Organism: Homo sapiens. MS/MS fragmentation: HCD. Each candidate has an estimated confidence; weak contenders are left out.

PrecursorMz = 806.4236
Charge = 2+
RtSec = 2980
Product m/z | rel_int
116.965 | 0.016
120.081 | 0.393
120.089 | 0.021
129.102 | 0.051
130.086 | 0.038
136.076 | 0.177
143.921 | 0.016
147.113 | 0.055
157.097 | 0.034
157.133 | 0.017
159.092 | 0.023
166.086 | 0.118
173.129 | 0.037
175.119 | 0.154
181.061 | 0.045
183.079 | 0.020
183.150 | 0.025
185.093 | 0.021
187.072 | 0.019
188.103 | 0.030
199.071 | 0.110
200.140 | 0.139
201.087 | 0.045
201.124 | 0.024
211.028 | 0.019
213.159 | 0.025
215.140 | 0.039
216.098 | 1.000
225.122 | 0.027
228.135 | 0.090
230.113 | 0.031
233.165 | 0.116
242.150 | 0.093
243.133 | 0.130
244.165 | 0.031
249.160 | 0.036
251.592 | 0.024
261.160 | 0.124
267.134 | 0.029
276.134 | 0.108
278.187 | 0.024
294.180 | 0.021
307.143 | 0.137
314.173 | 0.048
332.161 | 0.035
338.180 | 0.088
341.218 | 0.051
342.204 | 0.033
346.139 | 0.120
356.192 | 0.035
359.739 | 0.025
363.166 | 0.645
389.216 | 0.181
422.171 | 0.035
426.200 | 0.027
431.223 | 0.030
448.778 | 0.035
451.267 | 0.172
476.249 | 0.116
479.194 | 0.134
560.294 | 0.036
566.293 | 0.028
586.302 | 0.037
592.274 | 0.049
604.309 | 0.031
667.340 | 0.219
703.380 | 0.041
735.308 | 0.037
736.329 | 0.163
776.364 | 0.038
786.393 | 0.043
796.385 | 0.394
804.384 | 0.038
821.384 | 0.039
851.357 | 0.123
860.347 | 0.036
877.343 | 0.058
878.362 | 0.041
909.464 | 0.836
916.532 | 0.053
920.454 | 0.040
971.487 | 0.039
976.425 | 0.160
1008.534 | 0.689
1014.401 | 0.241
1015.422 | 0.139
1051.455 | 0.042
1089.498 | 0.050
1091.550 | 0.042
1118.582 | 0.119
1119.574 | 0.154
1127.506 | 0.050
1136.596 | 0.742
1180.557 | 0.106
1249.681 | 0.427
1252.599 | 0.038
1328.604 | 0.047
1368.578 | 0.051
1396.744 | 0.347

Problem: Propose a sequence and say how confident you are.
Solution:
  SQFLQVLETDLYR (prob. 0.99)

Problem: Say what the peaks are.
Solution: 216.098 is b2, 909.464 is y7, 1136.596 is y9, 1008.534 is y8, 363.166 is b3, 1249.681 is y10, 796.385 is y6, 120.081 is immonium F, 1396.744 is y11, 667.340 is y5, 389.216 is int. QFL, 136.076 is immonium Y, 451.267 is y3, 175.119 is y1, 1119.574 is y9-NH3, 200.140 is int. QV-CO, 243.133 is int. LE, 261.160 is int. FL, 346.139 is b3-NH3, 1118.582 is y9-H2O, 476.249 is b4, 233.165 is int. FL-CO, 199.071 is b2-NH3, 276.134 is int. QF, 242.150 is int. LQ, 228.135 is int. QV, 338.180 is y2, 341.218 is int. LQV, 703.380 is b6, 215.140 is int. LE-CO, 586.302 is b5-H2O, 560.294 is y9-NH3^2, 342.204 is int. VLE, 604.309 is b5, 188.103 is a2, 566.293 is y4, 225.122 is int. LE-H2O, 213.159 is int. VL

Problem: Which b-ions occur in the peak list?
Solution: b2, b3, b4, b5 and b6.